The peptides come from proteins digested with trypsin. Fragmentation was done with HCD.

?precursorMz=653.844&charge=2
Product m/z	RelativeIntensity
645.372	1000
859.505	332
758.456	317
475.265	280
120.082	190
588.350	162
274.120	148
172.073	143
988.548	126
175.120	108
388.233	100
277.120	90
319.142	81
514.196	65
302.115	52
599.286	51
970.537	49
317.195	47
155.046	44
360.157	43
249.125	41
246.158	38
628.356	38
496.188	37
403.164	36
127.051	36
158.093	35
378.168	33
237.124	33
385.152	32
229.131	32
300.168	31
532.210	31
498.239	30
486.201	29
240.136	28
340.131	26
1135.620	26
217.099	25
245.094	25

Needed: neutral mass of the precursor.
1305.673 Da = 2 × (m/z − 1.00728).

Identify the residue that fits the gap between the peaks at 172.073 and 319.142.
Gap of 147.069 observed, consistent with residue mass 147.068 for phenylalanine (F).

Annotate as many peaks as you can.
y1 = 175.12; y2 = 246.16; y3 = 317.20; y4 = 388.23; y5 = 475.27; y6 = 588.35; y7 = 645.37; y8 = 758.46; y9 = 859.51; y10 = 988.55; y11 = 1135.62; b2 = 172.07; b3 = 319.14; y1-NH3 = 158.09; y2-NH3 = 229.13; y3-NH3 = 300.17; y10-H2O = 970.54; b2-NH3 = 155.05; b3-NH3 = 302.12; b5-NH3 = 532.21; int FQ[Deamidated]-CO = 249.13; int FQ[Deamidated] = 277.12; int FQ[Deamidated]T-H2O = 360.16; int FQ[Deamidated]T = 378.17; imm(F) = 120.08

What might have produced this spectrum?
1. GNFQ[Deamidated]TIGLSAAAR	0.99